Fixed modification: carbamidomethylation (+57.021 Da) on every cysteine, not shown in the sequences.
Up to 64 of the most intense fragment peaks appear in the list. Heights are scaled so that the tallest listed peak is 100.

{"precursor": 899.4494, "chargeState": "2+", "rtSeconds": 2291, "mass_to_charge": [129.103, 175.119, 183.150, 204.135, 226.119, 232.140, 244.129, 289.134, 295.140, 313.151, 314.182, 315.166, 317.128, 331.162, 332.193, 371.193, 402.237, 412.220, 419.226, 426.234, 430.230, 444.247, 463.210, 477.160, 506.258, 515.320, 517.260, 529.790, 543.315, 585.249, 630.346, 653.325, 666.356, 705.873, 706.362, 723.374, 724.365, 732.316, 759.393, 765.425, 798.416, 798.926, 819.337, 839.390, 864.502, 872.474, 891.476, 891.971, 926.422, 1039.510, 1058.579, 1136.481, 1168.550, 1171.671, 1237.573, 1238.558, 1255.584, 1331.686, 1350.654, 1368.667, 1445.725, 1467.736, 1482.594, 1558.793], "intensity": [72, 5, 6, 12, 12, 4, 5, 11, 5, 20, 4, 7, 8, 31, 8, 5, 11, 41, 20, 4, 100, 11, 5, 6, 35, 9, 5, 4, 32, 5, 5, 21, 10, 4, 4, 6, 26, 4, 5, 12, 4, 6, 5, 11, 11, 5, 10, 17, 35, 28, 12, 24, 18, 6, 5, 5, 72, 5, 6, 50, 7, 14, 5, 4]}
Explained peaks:
430.230	b4
1255.584	y12
129.103	y1-H2O
1368.667	y13
412.220	b4-H2O
506.258	y5
926.422	y9
543.315	b5
331.162	b3
1039.510	y10
724.365	y7
653.325	y6
419.226	y4
313.151	b3-H2O
1168.550	y11
1467.736	y14
204.135	y2
839.390	y8
402.237	a4
515.320	a5
332.193	y3
315.166	y3-NH3
1350.654	y13-H2O
1238.558	y12-NH3
872.474	b8
244.129	internal DK
1237.573	y12-H2O
759.393	b7
630.346	b6
314.182	y3-H2O
798.416	y15^2
First choice: SDKVISELSDAFSSQGK (secure)
Mods: none; Formula: C76H124N20O30; Error: +2.8 ppm; Share of listed intensity explained: 75%; Backbone bonds with an ion: 14 of 16; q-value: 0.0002; Measured neutral mass: 1796.884 Da; Order taken from the database: S1-D2, G16-K17

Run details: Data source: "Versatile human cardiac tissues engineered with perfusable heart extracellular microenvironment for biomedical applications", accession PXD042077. The analysed material came from Sus scrofa domesticus. Sample details: material: decellularized heart extracellular matrix hydrogel. For digestion, trypsin was used. Instrument: Q Exactive HF, HCD.